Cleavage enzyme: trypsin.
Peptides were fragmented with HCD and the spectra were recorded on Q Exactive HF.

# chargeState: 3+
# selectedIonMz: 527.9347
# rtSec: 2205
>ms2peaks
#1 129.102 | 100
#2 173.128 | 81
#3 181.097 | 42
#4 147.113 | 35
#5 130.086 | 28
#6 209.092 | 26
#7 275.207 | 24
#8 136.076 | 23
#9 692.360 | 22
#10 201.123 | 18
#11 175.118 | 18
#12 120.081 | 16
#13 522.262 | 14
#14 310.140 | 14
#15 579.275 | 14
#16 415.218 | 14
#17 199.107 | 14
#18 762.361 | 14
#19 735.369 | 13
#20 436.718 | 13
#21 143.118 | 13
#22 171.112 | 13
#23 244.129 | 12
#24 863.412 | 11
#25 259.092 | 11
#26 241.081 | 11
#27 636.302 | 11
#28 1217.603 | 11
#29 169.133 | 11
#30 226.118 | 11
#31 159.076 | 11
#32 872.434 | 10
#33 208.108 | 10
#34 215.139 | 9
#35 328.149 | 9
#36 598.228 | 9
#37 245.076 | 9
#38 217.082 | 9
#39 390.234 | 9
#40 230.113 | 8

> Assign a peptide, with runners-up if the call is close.
QPEEIIHVDMDKK (confidence 99%)

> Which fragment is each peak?
147.11 y(1) | 275.21 y(2) | 390.23 y(3) | 636.30 y(5) | 735.37 y(6) | 872.43 y(7) | 436.72 y(7)++ | 226.12 b(2) | 129.10 y(1)-H2O | 130.09 y(1)-NH3 | 310.14 y(5)-NH3++ | 208.11 b(2)-H2O | 209.09 b(2)-NH3 | 579.28 b(5)-H2O | 692.36 b(6)-H2O | 522.26 p-NH3+++